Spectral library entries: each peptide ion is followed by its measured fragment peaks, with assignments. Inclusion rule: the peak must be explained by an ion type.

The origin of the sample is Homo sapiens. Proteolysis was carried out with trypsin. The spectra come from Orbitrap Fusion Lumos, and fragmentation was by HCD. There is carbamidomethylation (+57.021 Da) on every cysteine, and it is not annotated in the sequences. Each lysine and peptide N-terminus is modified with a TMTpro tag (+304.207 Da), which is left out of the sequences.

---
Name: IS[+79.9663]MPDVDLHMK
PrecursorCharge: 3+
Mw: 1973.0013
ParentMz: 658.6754
mass: [110.07,213.09,251.15,269.11,305.21,360.21,390.30,416.75,418.30,427.18,451.32,487.32,523.80,582.36,618.36,626.01,629.84,647.84,648.34,719.42,830.44,832.50,928.41,947.53,1044.53,1142.51,1157.61,1158.62,1255.59,1258.67,1259.68]
rel: [483,141,152,67,124,821,57,165,152,166,834,171,108,1000,489,112,91,48,64,367,351,81,82,81,541,164,227,233,77,82,106]
ion: ["imm H","int. PD","int. LH","int. HM","intact tag","y3++","a1+","y4++","b1+","int. PDVD","y1+","b2-H3PO4+","y6++","y2+","b3-H3PO4+","parent-H3PO4+++","y8++","b9-H3PO4++","b9-H3PO4++ isotope","y3+","b5-H3PO4+","y4+","b5+","y5+","b7-H3PO4+","b7+","b8-H3PO4+","b8-H3PO4+ isotope","b8+","y8+","y8+ isotope"]
Probability correct: 0.99

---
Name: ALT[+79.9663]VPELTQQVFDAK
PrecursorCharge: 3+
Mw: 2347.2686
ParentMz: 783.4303
mass: [120.08,169.13,197.13,199.11,227.10,230.11,257.12,305.21,340.19,358.17,376.25,441.23,451.32,489.33,522.36,569.29,572.37,637.38,671.44,697.35,769.42,883.52,897.53,994.55,995.51,1010.62,1011.57,1108.59,1111.66,1191.63]
rel: [94,31,32,53,193,93,74,51,110,80,85,41,396,109,372,44,262,341,1000,65,135,224,177,43,147,142,60,85,52,71]
ion: ["imm F","int. VP-CO","int. VP","int. PE-CO","int. PE","int. TQ","int. QQ","intact tag","int. PEL","int. TQQ","b1+","int. PELT","y1+","b2+","y2+","int. PELTQ","b3-H3PO4+","y3+","b4-H3PO4+","int. PELTQQ","b4+","y5+","b6-H3PO4+","y6-NH3+","b6+","b7-H3PO4+","y6+","b7+","b8-H3PO4+","b8-H2O+"]
Probability correct: 0.99

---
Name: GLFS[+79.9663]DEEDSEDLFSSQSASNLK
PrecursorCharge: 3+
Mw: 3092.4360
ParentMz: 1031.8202
mass: [120.08,199.07,216.10,217.08,235.11,245.08,303.13,305.21,314.10,332.11,362.24,447.14,451.32,475.32,564.40,622.39,678.45,691.41,748.45,765.48,806.44,836.51,904.41,906.52,923.55,935.48,1033.45,1034.58,1051.61,1064.52,1121.61,1138.64,1162.50,1179.55,1208.65,1225.67,1277.52,1372.74,1395.62,1510.65,1608.63,1623.73,1721.71,1770.80]
rel: [170,81,92,66,65,69,62,88,109,223,78,154,1000,247,440,219,370,118,65,664,221,394,107,73,543,198,229,92,135,332,64,208,282,309,86,274,260,106,100,328,262,179,79,99]
ion: ["imm F","int. SE-H2O","int. SQ","int. SE","int. FS","int. DE","int. SSQ","intact tag","int. EDS-H2O","int. EDS","b1+","int. DSED","y1+","b2+","y2+","b3+","y3+","b4-H3PO4+","y4-NH3+","y4+","b5-H3PO4+","y5+","b5+","y6-NH3+","y6+","b6-H3PO4+","b6+","y7-NH3+","y7+","b7-H3PO4+","y8-NH3+","y8+","b7+","b8-H3PO4+","y9-NH3+","y9+","b8+","y10+","b10-H3PO4+","b11-H3PO4+","b11+","b12-H3PO4+","b12+","b13-H3PO4+"]
Probability correct: 0.99

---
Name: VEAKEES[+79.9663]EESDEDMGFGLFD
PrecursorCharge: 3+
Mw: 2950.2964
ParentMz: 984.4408
mass: [120.08,177.10,205.10,262.12,281.11,305.21,318.18,404.28,518.84,533.33,583.36,604.36,647.88,682.39,746.91,811.43,854.95,860.42,894.93,912.46,961.45,976.98,1034.49,1074.48,1083.48,1100.02,1128.52,1149.00,1168.51,1177.51,1202.06,1230.57,1279.56]
rel: [1000,82,87,134,495,70,80,147,189,87,218,58,190,148,212,241,100,245,94,328,109,135,706,119,465,162,551,69,55,235,121,267,56]
ion: ["imm F","int. GF-CO","int. GF","int. GFG","y2+","intact tag","int. FGL","b1+","b4++","b2+","b5++","b3+","b6++","b7-H3PO4++","b8-H3PO4++","b9-H3PO4++","b10-H3PO4++","b9++","b10-H2O++","b11-H3PO4++","b11++","b12-H3PO4++","b13-H3PO4++","b13-H2O++","b13++","b14-H3PO4++","b15-H3PO4++","b14++","b15-H2O++","b15++","b16-H3PO4++","b17-H3PO4++","b17++"]
Probability correct: 0.99